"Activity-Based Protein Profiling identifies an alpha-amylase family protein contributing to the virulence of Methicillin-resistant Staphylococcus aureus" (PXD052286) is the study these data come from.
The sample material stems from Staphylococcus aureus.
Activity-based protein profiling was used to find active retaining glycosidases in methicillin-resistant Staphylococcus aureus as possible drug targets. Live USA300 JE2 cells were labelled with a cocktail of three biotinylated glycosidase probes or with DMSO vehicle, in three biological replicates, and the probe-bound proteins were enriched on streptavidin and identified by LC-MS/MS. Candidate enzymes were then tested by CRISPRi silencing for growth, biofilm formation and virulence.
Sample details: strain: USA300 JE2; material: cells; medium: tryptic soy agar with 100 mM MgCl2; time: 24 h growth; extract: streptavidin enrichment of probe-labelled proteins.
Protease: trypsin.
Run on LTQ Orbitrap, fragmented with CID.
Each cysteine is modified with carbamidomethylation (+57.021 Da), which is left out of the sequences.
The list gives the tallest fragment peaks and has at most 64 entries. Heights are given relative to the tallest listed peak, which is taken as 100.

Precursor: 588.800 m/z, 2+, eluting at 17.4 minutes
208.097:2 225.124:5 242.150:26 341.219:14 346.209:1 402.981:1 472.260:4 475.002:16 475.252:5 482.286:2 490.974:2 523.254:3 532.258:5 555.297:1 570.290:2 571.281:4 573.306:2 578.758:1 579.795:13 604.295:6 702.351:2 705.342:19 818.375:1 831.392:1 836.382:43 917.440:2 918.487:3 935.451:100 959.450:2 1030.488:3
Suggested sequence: IQVMTEEQAK
P(correct): 99%
Mods: none
Chemical formula: C49H85N13O18S
Monoisotopic mass: 1175.5856 Da
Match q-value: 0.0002
Neutral mass: 1175.585 Da
Annotated peaks:
y3	346.209
y4	475.252
y5	604.295
y6	705.342
y7	836.382
y8	935.451
y9(2+)	532.258
b2	242.150
b3	341.219
b4	472.260
b5	573.306
b6	702.351
b7	831.392
b8	959.450
b9	1030.488
y7-H2O	818.375
y8-H2O	917.440
y9-H2O(2+)	523.254
b2-NH3	225.124
b5-H2O	555.297
parent-H2O(2+)	579.795